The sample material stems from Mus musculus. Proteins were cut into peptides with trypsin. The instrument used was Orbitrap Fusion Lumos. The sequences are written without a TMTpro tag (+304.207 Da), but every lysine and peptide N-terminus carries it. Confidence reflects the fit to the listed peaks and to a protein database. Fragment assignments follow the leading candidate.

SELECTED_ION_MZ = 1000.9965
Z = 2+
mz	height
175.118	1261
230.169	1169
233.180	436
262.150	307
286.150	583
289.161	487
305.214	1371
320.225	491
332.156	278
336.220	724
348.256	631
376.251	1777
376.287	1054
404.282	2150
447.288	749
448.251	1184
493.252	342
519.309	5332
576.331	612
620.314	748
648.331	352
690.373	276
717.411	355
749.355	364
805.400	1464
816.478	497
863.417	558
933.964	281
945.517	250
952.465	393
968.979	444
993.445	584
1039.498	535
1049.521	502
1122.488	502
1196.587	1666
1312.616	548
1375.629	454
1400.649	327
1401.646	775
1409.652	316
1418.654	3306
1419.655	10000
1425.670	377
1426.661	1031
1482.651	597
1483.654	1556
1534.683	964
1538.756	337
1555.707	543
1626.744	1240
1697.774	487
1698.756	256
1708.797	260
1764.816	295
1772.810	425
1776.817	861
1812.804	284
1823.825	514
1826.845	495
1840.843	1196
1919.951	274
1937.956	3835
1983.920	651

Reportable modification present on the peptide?
No, nothing to report.

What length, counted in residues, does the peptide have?
The peptide is 16 residues long.

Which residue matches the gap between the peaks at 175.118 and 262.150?
The gap equals 87.032 and corresponds to serine (S), which has a residue mass of 87.032.

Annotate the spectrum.
175.12 = y1, 262.15 = y2, 448.25 = y4, 648.33 = y6, 863.42 = y8, 1049.52 = y10, 1196.59 = y11, 1425.67 = y13, 376.25 = b1, 447.29 = b2, 576.33 = b3, 690.37 = b4, 805.40 = b5, 952.47 = b6, 1039.50 = b7, 332.16 = y3-NH3, 348.26 = a1, 305.21 = cleaved tag

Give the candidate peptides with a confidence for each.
{"AAENDFSVSQAEVSSR": "near certain"}